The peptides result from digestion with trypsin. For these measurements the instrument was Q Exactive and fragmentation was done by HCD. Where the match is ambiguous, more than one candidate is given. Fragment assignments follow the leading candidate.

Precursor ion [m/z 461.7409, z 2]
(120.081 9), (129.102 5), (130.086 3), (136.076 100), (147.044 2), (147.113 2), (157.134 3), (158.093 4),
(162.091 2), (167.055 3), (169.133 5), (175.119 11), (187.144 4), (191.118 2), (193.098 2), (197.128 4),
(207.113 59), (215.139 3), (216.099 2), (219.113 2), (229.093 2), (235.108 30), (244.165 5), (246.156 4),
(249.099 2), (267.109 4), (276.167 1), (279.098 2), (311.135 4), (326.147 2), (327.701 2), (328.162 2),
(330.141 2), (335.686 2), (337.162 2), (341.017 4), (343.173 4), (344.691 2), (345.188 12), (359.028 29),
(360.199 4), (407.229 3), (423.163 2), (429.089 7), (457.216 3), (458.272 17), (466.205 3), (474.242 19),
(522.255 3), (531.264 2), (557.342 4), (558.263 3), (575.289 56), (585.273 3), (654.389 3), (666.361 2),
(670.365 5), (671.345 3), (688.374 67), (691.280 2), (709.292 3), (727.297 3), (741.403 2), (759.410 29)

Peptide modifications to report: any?
None to report.

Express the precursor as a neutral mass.
With 1.00728 as the proton mass, (m/z − 1.00728) × 2 = 921.467 Da.

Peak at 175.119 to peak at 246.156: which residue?
Delta = 71.037; match: alanine (A) (residue mass 71.037).

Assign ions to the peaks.
y(1) 175.119, y(2) 246.156, y(3) 360.199, y(4) 474.242, y(5) 575.289, y(6) 688.374, y(6)++ 344.691, y(7) 759.410, b(2) 235.108, y(1)-NH3 158.093, y(3)-NH3 343.173, y(4)-NH3 457.216, y(5)-NH3 558.263, y(6)-H2O 670.365, y(6)-NH3 671.345, y(6)-H2O++ 335.686, y(7)-H2O 741.403, a(2) 207.113, LT-CO internal 187.144, LT-H2O internal 197.128, LT internal 215.139, TN internal 216.099, NN internal 229.093, TNN internal 330.141, immonium Y 136.076

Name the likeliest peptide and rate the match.
YALTNNAR, 99%

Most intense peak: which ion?
At m/z 136.076 the ion is immonium Y, which denotes the immonium ion of tyrosine.

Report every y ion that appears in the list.
y1, y2, y3, y4, y5, y6 and y7.

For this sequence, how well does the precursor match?
+0.5 ppm, based on a calculated m/z of 461.7407.

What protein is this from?
Uncharacterized endoplasmic reticulum membrane protein YJR015W (YJR015W, P47090), residues 277 to 284.